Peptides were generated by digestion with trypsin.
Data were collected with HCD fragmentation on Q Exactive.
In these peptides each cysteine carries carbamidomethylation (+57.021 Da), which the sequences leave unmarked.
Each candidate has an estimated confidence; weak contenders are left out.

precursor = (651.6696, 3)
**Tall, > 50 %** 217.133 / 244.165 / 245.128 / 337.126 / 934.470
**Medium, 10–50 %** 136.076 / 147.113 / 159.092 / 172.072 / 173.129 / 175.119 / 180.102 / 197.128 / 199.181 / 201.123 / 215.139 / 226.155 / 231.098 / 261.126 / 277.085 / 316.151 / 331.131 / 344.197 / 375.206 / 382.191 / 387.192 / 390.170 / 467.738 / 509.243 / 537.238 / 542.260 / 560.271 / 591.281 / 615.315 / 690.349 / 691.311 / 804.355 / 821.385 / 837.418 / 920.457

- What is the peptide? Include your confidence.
  LM[Oxidation]EFLGNVVPFVSEMPK
Reliability: high, 99%
Lower-ranked matches: none found

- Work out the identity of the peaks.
  y1 147.11; internal GN 172.07; b2-CH4SO 197.13; internal PF-CO 217.13; y2-H2O 226.16; y2 244.17; internal PF 245.13; b2 261.13; internal M[Oxidation]E 277.09; internal VSE 316.15; internal VPF 344.20; y3 375.21; b3 390.17; y8²⁺ 467.74; a4 509.24; b4 537.24; internal PFVSE 560.27; y5 591.28; y11-NH3²⁺ 615.32; y6 690.35; internal PFVSEM 691.31; b7-NH3 804.36; b7 821.39; y7 837.42; b8 920.46; y8 934.47

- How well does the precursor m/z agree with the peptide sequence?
  Computed m/z 651.6669, giving +4.2 ppm error.